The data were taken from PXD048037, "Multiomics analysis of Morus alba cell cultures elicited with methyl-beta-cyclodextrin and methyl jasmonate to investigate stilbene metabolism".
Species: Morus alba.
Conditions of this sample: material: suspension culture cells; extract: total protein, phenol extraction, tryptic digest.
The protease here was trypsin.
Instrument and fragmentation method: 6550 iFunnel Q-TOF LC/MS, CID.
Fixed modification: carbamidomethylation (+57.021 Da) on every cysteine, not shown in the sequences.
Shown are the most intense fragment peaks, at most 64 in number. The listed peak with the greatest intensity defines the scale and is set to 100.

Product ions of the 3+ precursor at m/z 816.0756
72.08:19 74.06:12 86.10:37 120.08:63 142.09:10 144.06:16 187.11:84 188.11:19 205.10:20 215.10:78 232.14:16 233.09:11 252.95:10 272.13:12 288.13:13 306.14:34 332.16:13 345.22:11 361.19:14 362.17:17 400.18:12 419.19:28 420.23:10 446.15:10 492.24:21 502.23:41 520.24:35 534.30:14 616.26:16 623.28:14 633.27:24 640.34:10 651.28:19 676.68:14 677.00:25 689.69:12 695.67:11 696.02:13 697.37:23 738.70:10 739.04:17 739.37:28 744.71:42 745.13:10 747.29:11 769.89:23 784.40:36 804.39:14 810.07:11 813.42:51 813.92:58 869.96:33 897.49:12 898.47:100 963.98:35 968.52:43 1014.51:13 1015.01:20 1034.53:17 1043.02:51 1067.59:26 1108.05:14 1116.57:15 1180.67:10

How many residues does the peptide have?
24 amino acid residues.

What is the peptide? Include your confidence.
1. DVFGTMGLSDQDIVALSGGHTLGR | almost certain

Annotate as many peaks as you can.
232.14: y2, 345.22: y3, 640.34: y6, 697.37: y7, 784.40: y8, 897.49: y9, 968.52: y10, 1067.59: y11, 534.30: y11++, 1180.67: y12, 769.89: y15++, 813.42: y16++, 869.96: y17++, 898.47: y18++, 963.98: y19++, 1014.51: y20++, 1043.02: y21++, 1116.57: y22++, 744.71: y22+++, 215.10: b2, 362.17: b3, 419.19: b4, 520.24: b5, 651.28: b6, 1108.05: b22++, 502.23: b5-H2O, 633.27: b6-H2O, 187.11: a2, 492.24: a5, 810.07: precursor-H2O+++, 205.10: int(FG), 233.09: int(TM), 288.13: int(FGT-H2O), 306.14: int(FGT), 72.08: Imm-V, 86.10: Imm-L/I, 120.08: Imm-F, 813.92: y16++ M+1, 1015.01: y20++ M+1